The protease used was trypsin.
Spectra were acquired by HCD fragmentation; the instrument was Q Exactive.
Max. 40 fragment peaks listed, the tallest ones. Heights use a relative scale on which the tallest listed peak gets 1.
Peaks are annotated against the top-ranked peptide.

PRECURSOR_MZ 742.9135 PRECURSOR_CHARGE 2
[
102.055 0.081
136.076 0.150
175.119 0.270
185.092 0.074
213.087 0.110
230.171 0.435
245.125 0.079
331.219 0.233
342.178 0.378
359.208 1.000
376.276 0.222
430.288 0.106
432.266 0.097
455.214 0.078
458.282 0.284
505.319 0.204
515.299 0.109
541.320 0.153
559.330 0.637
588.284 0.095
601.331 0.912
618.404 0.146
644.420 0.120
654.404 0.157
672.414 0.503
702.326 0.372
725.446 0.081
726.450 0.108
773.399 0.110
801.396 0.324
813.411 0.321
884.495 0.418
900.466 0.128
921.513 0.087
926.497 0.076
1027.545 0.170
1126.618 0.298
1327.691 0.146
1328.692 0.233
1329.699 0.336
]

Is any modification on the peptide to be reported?
Yes, it has a TMT 6/10/11-plex tag on the N-terminus.

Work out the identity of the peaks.
E immonium: 102.06
y1: 175.12
internal PS: 185.09
internal PD: 213.09
cleaved tag: 230.17
y2-NH3: 245.13
a1: 331.22
y3-NH3: 342.18
a2: 430.29
internal PDLE: 455.21
b2: 458.28
b3-H2O: 541.32
b3: 559.33
y5: 601.33
a4: 644.42
b4-H2O: 654.40
b4: 672.41
y7: 813.41
b6: 884.50
y8: 926.50
y9: 1027.55
b8: 1126.62

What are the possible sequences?
[+229.1629]-EVTIPDLEPSR
P(correct): 99%

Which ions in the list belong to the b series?
b2, b3, b4, b6 and b8.